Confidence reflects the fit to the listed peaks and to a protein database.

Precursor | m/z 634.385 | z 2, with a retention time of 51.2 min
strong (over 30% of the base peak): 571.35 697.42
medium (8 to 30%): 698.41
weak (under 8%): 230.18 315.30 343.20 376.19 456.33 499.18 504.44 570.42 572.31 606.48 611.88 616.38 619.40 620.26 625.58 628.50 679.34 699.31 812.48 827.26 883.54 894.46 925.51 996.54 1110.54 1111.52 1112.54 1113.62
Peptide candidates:
- [+229.1629]-LLDPSQIPR [high]
Chemical formula: C54[13C]4H99N14[15N]O16 | Share of listed intensity explained: 87% | Bond coverage: 5 of 8 | Protein match: Dolichyl pyrophosphate Glc1Man9GlcNAc2 alpha-1,3-glucosyltransferase (Alg8, Q6P8H8) | Protein's organism: Mus musculus
Fragment annotation:
y6	697.42
b3	571.35
y6 iso1	698.41
b3 iso1	572.31
b7	996.54
b1	343.20
b2	456.33
y8	925.51
b6	883.54
prec-H2O++	625.58
y6-H2O	679.34
a1	315.30

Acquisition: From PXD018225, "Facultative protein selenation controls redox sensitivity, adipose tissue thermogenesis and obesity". Species: Mus musculus. The protease here was trypsin. Data were collected with CID fragmentation on LTQ Orbitrap Velos. Fragments were measured at unit resolution, so match them within 0.5 m/z.